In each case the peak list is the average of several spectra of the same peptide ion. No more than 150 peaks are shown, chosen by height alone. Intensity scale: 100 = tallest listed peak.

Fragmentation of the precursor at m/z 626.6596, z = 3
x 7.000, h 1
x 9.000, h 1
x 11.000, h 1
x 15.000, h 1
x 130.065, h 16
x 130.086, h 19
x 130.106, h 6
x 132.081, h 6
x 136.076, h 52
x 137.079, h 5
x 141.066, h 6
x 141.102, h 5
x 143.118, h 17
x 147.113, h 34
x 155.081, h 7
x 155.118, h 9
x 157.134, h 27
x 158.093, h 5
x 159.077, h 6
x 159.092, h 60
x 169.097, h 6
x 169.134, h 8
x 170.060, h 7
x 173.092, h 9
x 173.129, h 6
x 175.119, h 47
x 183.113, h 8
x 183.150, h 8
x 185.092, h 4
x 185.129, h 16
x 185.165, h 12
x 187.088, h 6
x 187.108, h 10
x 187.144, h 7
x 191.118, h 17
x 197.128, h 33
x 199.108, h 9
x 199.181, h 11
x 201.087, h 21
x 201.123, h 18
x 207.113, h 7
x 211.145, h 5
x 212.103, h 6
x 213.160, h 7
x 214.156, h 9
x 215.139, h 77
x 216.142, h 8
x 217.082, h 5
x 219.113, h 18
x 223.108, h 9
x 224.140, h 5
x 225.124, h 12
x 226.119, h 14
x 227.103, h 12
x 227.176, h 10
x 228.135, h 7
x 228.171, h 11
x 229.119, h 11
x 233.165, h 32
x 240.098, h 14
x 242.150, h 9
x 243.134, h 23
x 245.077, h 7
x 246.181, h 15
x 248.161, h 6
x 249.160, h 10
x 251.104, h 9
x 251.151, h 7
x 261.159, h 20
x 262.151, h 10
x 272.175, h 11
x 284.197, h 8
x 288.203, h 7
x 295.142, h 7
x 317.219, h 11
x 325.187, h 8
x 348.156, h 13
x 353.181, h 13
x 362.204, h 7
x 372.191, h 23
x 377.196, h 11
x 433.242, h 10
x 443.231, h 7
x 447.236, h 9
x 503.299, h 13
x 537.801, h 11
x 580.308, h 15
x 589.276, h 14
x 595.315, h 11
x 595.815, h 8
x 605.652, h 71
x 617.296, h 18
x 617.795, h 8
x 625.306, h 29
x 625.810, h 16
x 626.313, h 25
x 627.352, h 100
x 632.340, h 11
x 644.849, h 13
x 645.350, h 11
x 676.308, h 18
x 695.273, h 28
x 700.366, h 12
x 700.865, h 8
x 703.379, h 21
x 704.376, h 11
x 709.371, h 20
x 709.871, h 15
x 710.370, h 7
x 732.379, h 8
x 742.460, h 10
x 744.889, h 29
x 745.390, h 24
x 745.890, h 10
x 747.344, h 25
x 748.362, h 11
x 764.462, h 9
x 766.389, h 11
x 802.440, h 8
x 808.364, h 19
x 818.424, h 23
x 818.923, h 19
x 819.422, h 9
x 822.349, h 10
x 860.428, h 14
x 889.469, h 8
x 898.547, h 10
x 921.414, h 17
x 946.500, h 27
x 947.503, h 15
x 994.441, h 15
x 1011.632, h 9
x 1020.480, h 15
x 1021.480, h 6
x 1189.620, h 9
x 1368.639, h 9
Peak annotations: 147.113 = y1+, 246.181 = y2+, 317.219 = y3+, 503.299 = y4+, 632.340 = y5+, 703.379 = y6+, 802.440 = y7+, 946.500 = y9+, 537.801 = y10++, 1189.620 = y11+, 595.315 = y11++, 644.849 = y12++, 709.371 = y13++, 744.889 = y14++, 818.424 = y15++, 243.134 = b2+, 130.086 = y1-NH3+, 228.171 = y2-H2O+, 700.366 = y13-H2O++, 225.124 = b2-H2O+, 372.191 = b3-H2O+, 443.231 = b4-H2O+, 215.139 = a2+, 362.204 = a3+, 348.156 = int FAE, 159.092 = immonium W, 216.142 = a2+ 13C, 595.815 = y11++ 13C, 645.350 = y12++ 13C, 700.865 = y13-H2O++ 13C, 704.376 = y6+ 13C, 709.871 = y13++ 13C, 710.370 = y13++ 13C2, 745.390 = y14++ 13C, 745.890 = y14++ 13C2, 818.923 = y15++ 13C, 819.422 = y15++ 13C2, 947.503 = y9+ 13C
Matches:
1. ELFAEVDKGSVAEWAVK, probability 99%
Formula: C86H132N20O27; Calculated monoisotopic mass: 1876.9571 Da; Matched intensity: 34%; Bonds covered: 14 of 16

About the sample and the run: The specimen is from Escherichia coli. Spectra were acquired by HCD fragmentation.